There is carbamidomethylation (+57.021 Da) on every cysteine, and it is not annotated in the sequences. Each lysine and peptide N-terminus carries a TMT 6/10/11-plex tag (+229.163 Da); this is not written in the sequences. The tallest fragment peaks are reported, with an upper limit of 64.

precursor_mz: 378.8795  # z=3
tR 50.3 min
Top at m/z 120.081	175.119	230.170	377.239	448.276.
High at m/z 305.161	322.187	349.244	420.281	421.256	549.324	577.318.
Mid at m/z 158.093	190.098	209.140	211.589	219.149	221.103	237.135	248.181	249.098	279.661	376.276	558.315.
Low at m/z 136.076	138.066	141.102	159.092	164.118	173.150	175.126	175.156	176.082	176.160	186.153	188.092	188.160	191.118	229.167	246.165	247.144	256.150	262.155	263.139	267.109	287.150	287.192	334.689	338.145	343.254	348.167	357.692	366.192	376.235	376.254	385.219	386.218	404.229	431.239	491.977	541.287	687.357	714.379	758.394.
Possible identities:
1. FAEHVFR (firm)
Formula: C51[13C]4H80N13[15N]O12 | Calculated monoisotopic mass: 1133.6185 Da | Error: -1.6 ppm | Share of listed intensity explained: 81% | Bonds covered: 6 of 6 | Order not fixed by the main ion series: none
Assigned peaks: {"Imm-F": 120.081, "y1-17": 158.093, "y1": 175.119, "int. HV-28": 209.140, "int. VF-28": 219.149, "tag ion": 230.170, "int. HV": 237.135, "int. VF": 247.144, "int. EH-18": 249.098, "int. EH": 267.109, "y4^2+": 279.661, "y2-17": 305.161, "y2": 322.187, "int. AEH": 338.145, "a1": 349.244, "b4^2+": 357.692, "b1": 377.239, "y3-17": 404.229, "a2": 420.281, "y3": 421.256, "b2": 448.276, "y4-17": 541.287, "a3": 549.324, "y4": 558.315, "b3": 577.318, "y5": 687.357, "b4": 714.379, "y6": 758.394}

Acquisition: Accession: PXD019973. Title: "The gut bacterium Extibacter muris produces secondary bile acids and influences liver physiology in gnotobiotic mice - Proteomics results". The origin of the sample is Mus musculus. Recorded for this sample: material: liver. Digestion: trypsin. Spectra from Q Exactive HF.